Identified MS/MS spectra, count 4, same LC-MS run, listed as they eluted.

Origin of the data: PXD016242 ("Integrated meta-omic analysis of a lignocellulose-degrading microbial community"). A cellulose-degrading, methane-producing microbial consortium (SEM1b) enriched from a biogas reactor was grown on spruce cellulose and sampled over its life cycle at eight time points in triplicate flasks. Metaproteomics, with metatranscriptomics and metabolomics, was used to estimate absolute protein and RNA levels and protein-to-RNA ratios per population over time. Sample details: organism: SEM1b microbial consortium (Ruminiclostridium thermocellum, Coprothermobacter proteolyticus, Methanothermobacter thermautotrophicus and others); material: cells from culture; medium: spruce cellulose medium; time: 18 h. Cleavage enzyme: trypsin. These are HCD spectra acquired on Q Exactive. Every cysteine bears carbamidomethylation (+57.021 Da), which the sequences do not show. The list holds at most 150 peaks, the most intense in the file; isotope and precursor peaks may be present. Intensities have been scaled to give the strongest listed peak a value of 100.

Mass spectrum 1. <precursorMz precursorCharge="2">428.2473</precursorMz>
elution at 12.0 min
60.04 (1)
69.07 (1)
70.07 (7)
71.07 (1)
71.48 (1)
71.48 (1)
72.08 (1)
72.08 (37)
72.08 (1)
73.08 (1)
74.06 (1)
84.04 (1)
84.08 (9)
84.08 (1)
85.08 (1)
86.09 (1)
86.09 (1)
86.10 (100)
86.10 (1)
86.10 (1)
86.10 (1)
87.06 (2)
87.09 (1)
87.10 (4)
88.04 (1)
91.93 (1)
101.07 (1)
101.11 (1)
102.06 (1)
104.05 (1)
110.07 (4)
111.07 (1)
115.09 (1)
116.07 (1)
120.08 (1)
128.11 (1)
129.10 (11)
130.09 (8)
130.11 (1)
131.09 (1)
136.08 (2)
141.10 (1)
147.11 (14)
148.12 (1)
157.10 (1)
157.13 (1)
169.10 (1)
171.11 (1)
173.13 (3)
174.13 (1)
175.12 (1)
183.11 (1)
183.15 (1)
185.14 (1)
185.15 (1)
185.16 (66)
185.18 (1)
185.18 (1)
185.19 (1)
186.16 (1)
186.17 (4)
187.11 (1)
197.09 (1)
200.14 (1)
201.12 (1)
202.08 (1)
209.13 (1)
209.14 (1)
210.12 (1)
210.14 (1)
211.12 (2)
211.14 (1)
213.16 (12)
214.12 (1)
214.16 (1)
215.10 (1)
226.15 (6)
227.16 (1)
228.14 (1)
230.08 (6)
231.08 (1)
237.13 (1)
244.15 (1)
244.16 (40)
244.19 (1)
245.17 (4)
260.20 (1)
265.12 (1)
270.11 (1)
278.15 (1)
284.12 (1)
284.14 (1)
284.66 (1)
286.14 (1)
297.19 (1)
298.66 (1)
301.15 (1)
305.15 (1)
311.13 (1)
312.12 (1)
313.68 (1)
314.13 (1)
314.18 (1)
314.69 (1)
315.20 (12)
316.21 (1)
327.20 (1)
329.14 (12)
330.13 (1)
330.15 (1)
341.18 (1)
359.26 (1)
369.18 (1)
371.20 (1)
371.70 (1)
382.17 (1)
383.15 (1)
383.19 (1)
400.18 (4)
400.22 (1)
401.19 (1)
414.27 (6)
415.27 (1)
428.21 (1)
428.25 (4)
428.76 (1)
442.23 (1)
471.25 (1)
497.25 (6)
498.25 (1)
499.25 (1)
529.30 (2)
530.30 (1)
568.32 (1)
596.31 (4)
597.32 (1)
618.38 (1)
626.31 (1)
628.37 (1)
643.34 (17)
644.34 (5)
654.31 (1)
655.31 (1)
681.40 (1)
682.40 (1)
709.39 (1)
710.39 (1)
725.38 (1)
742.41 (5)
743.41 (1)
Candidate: LVNDVAPK
Assignment confidence: very likely, 90%
Molecular formula: C38H66N10O12 | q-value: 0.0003 | Order not fixed by the main ion series: none
What each peak is: 70.07 (P immonium), 71.07 (P immonium M+1), 72.08 (V immonium), 73.08 (V immonium M+1), 84.08 (K-NH3 immonium), 85.08 (K-NH3 immonium M+1), 86.10 (L/I immonium), 87.06 (N immonium), 88.04 (D immonium), 101.11 (K immonium), 129.10 (y1-H2O), 130.09 (y1-NH3), 130.11 (y1-H2O M+1), 131.09 (y1-NH3 M+1), 141.10 (int. AP-CO), 147.11 (y1), 148.12 (y1 M+1), 169.10 (int. AP), 171.11 (int. VA), 185.16 (a2), 187.11 (int. DV-CO), 202.08 (int. ND-CO), 213.16 (b2), 214.12 (int. VN), 214.16 (b2 M+1), 215.10 (int. DV), 226.15 (y2-H2O), 227.16 (y2-H2O M+1), 230.08 (int. ND), 231.08 (int. ND M+1), 244.16 (y2), 245.17 (y2 M+1), 286.14 (int. DVA), 297.19 (y3-H2O), 315.20 (y3), 316.21 (y3 M+1), 327.20 (b3), 329.14 (int. VND), 330.15 (int. VND M+1), 383.19 (int. DVAP), 400.18 (int. NDVA), 401.19 (int. NDVA M+1), 414.27 (y4), 415.27 (y4 M+1), 428.21 (int. VNDV), 442.23 (b4), 529.30 (y5), 530.30 (y5 M+1), 626.31 (y6-NH3), 643.34 (y6), 644.34 (y6 M+1), 725.38 (y7-NH3), 742.41 (y7), 743.41 (y7 M+1)

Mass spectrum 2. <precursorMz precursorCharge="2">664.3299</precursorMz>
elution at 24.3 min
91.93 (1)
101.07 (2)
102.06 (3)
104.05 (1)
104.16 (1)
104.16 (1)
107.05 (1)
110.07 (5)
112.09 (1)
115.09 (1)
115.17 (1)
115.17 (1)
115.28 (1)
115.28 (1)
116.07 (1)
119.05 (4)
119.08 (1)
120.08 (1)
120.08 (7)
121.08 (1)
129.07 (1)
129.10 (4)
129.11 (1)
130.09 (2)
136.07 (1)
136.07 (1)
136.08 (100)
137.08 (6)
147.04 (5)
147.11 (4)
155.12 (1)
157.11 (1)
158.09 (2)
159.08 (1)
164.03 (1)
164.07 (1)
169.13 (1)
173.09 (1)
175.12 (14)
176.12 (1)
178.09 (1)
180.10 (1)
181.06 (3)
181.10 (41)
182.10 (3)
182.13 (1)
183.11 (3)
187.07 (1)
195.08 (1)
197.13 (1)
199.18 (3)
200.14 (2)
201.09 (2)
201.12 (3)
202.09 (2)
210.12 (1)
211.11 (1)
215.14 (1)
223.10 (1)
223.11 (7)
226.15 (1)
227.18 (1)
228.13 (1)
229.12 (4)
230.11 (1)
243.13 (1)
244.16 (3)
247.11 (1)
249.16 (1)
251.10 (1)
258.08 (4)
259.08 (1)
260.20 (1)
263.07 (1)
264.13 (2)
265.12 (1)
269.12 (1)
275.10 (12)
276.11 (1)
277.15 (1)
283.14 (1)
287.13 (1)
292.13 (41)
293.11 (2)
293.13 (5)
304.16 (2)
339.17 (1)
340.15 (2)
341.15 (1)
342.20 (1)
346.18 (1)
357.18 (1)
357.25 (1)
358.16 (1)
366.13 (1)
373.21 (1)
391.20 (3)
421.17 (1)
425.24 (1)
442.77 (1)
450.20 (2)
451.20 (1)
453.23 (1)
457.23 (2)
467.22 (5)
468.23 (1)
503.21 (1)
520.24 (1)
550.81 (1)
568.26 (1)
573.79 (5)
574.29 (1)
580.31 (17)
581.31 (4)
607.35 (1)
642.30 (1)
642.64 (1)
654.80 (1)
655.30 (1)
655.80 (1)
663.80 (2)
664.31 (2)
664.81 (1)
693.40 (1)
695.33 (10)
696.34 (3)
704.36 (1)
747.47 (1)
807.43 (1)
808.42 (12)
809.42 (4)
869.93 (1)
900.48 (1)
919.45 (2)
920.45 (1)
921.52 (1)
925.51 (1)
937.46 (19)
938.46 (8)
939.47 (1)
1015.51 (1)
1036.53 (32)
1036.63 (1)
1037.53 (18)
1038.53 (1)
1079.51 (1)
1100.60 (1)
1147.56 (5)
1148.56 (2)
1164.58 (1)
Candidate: YQVELDIYER
Assignment confidence: near certain, 99%
Molecular formula: C60H90N14O20 | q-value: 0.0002 | Order not fixed by the main ion series: none
What each peak is: 101.07 (Q immonium), 102.06 (E immonium), 112.09 (R-NH3 immonium), 129.11 (R immonium), 136.08 (Y immonium), 137.08 (Y immonium M+1), 157.11 (y1-H2O), 158.09 (y1-NH3), 175.12 (y1), 176.12 (y1 M+1), 200.14 (int. QV-CO), 201.12 (int. VE-CO), 211.11 (int. VE-H2O), 215.14 (int. EL-CO), 228.13 (int. QV), 229.12 (int. VE), 243.13 (int. EL), 249.16 (int. IY-CO), 264.13 (a2), 265.12 (int. YE-CO), 275.10 (b2-NH3), 276.11 (b2-NH3 M+1), 277.15 (int. IY), 287.13 (y2-NH3), 292.13 (b2), 293.11 (int. YE), 293.13 (b2 M+1), 304.16 (y2), 339.17 (y5-H2O++), 340.15 (int. ELD-H2O), 341.15 (int. ELD-H2O M+1), 342.20 (int. VEL), 357.18 (int. QVE), 358.16 (int. ELD), 391.20 (b3), 450.20 (y3-NH3), 451.20 (y3-NH3 M+1), 457.23 (int. VELD), 467.22 (y3), 468.23 (y3 M+1), 503.21 (b4-NH3), 520.24 (b4), 573.79 (y9-H2O++), 574.29 (y9-H2O++ M+1), 580.31 (y4), 581.31 (y4 M+1), 695.33 (y5), 696.34 (y5 M+1), 808.42 (y6), 809.42 (y6 M+1), 919.45 (y7-H2O), 920.45 (y7-H2O M+1), 937.46 (y7), 938.46 (y7 M+1), 939.47 (y7 M+2), 1036.53 (y8), 1037.53 (y8 M+1), 1038.53 (y8 M+2), 1147.56 (y9-NH3), 1148.56 (y9-NH3 M+1), 1164.58 (y9)
Probable second peptide in the scan: SYDM[Oxidation]LSMELPK/2 at m/z 665.31, with 147.11 (y1), 244.16 (y2), 251.10 (b2), 357.25 (y3), 366.13 (b3), 704.36 (y6), 1079.51 (y9)

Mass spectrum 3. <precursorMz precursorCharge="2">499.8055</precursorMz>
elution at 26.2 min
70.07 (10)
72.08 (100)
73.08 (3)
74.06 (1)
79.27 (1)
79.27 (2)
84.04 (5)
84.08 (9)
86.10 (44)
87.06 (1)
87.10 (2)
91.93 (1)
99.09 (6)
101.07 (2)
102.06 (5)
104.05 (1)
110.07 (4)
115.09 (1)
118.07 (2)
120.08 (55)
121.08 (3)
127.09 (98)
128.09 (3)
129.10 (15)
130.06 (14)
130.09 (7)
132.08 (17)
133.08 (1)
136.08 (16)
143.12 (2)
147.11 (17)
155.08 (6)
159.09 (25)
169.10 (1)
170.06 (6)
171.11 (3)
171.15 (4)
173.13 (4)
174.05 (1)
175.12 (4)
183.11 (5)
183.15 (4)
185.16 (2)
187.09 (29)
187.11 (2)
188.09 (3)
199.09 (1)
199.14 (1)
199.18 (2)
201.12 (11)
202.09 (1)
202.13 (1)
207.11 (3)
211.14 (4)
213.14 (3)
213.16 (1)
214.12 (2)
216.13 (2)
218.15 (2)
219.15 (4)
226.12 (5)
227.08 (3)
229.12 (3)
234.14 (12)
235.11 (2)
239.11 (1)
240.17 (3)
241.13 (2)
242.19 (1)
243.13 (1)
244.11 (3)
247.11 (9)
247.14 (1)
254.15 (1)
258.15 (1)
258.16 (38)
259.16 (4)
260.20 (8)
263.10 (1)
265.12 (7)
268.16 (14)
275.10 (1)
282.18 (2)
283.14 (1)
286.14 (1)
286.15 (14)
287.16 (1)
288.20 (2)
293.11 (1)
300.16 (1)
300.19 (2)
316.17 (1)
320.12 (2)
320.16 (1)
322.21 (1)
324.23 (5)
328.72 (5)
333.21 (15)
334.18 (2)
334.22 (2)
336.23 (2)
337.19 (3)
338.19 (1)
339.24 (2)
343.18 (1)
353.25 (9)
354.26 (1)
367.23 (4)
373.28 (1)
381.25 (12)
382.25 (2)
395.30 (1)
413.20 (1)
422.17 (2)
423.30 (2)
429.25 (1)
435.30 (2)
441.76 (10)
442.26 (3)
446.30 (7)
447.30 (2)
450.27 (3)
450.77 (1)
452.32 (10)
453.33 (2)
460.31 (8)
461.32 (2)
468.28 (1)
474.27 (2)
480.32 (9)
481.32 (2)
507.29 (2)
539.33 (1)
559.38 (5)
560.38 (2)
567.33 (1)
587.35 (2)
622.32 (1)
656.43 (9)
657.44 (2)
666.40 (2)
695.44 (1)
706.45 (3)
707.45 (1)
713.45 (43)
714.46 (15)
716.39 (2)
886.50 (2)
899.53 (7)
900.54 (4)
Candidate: VWGPLLVSK
Assignment confidence: near certain, 99%
Molecular formula: C49H79N11O11 | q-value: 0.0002 | Order not fixed by the main ion series: none
What each peak is: 70.07 (P immonium), 72.08 (V immonium), 73.08 (V immonium M+1), 84.08 (K-NH3 immonium), 86.10 (L/I immonium), 87.10 (L/I immonium M+1), 127.09 (int. GP-CO), 128.09 (int. GP-CO M+1), 129.10 (y1-H2O), 130.09 (y1-NH3), 147.11 (y1), 155.08 (int. GP), 159.09 (W immonium), 169.10 (int. VS-H2O), 183.15 (int. PL-CO), 185.16 (int. LV-CO), 187.11 (int. VS), 211.14 (int. PL), 213.16 (int. LV), 216.13 (y2-H2O), 234.14 (y2), 244.11 (int. WG), 258.16 (a2), 259.16 (a2 M+1), 268.16 (int. GPL), 282.18 (int. LVS-H2O), 286.15 (b2), 287.16 (b2 M+1), 300.19 (int. LVS), 324.23 (int. PLL), 328.72 (y6++), 333.21 (y3), 334.22 (y3 M+1), 343.18 (b3), 381.25 (int. GPLL), 382.25 (int. GPLL M+1), 423.30 (int. PLLV), 441.76 (y8-NH3++), 442.26 (y8-NH3++ M+1), 446.30 (y4), 447.30 (y4 M+1), 450.27 (y8++), 450.77 (y8++ M+1), 559.38 (y5), 560.38 (y5 M+1), 656.43 (y6), 657.44 (y6 M+1), 666.40 (b6), 695.44 (y7-H2O), 713.45 (y7), 714.46 (y7 M+1), 899.53 (y8), 900.54 (y8 M+1)
Probable second peptide in the scan: LGLELGEIR/2 at m/z 500.29, with 171.11 (b2), 175.12 (y1), 288.20 (y2), 474.27 (y4), 587.35 (y5), 716.39 (y6), 886.50 (y8)

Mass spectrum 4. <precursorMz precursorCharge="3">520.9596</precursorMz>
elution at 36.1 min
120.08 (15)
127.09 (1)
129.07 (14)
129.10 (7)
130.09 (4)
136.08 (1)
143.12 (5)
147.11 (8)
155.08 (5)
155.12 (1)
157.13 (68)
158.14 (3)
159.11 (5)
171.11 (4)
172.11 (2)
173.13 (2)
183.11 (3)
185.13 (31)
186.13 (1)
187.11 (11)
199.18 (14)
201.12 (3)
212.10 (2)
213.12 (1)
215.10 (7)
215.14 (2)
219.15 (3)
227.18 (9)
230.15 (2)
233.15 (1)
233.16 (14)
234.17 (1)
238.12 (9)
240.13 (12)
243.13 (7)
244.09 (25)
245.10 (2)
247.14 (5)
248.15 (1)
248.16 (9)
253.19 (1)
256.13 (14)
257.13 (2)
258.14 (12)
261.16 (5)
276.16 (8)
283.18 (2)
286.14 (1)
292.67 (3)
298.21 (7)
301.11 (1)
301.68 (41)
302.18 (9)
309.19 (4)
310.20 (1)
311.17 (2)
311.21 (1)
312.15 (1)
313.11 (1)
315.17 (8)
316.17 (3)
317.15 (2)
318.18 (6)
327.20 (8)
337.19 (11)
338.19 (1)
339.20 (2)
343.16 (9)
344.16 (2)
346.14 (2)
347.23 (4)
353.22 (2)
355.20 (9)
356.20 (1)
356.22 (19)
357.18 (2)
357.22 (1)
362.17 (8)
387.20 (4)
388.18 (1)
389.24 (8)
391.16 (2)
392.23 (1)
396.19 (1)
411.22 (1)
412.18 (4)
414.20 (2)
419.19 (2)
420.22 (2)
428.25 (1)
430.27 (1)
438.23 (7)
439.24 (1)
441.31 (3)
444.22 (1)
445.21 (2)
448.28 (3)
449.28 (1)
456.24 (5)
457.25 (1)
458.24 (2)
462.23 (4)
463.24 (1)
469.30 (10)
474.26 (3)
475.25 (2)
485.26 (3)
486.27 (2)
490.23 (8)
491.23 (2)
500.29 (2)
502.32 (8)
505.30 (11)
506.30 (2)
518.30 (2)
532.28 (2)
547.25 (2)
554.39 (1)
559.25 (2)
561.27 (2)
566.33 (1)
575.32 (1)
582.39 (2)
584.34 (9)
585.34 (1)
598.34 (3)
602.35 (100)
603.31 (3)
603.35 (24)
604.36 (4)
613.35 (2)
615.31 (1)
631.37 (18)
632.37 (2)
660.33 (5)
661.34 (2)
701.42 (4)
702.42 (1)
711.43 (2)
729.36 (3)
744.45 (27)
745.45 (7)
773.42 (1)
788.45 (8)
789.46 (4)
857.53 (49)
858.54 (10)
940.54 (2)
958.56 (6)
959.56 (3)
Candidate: GADVFIGLSVPGTVTK
Assignment confidence: near certain, 99%
Molecular formula: C71H117N17O22 | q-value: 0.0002 | Order not fixed by the main ion series: G1-A2
What each peak is: 120.08 (F immonium), 129.07 (b2), 129.10 (y1-H2O), 130.09 (y1-NH3), 147.11 (y1), 230.15 (y2-H2O), 238.12 (int. PGT-H2O), 240.13 (int. GLS-H2O), 244.09 (b3), 245.10 (b3 M+1), 248.16 (y2), 256.13 (int. PGT), 257.13 (int. PGT M+1), 258.14 (int. GLS), 286.14 (int. ADV), 292.67 (y6-H2O++), 301.68 (y6++), 302.18 (y6++ M+1), 315.17 (a4), 316.17 (a4 M+1), 318.18 (int. FIG), 343.16 (b4), 344.16 (b4 M+1), 347.23 (y3), 355.20 (int. VPGT), 356.20 (int. VPGT M+1), 362.17 (int. DVF), 430.27 (y4-H2O), 448.28 (y4), 449.28 (y4 M+1), 456.24 (int. PGTVT), 457.25 (int. PGTVT M+1), 462.23 (a5), 463.24 (a5 M+1), 475.25 (int. DVFI), 490.23 (b5), 491.23 (b5 M+1), 505.30 (y5), 506.30 (y5 M+1), 575.32 (a6), 584.34 (y6-H2O), 585.34 (y6-H2O M+1), 602.35 (y6), 603.31 (b6), 603.35 (y6 M+1), 604.36 (y6 M+2), 660.33 (b7), 661.34 (b7 M+1), 701.42 (y7), 702.42 (y7 M+1), 773.42 (b8), 788.45 (y8), 789.46 (y8 M+1), 940.54 (y10-H2O), 958.56 (y10), 959.56 (y10 M+1)